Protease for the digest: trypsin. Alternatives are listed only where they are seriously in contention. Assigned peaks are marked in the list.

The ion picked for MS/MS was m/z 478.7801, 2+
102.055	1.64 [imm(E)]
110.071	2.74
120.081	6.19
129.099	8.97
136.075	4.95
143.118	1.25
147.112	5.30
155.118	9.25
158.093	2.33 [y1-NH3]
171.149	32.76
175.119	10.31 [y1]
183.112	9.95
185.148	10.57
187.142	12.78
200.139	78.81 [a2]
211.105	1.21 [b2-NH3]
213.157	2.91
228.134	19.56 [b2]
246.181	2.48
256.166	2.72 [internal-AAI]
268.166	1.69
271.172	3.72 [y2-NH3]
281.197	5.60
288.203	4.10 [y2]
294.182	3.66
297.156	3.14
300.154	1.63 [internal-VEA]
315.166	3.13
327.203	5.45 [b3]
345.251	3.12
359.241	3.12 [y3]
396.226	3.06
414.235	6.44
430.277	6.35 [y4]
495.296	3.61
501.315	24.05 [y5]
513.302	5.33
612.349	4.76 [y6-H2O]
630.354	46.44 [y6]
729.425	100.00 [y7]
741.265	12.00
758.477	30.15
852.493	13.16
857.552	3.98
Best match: NIVEAAAIR
Confidence in the match: 99%
Elemental formula: C41H73N13O13; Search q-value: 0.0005; Measured neutral mass: 955.546 Da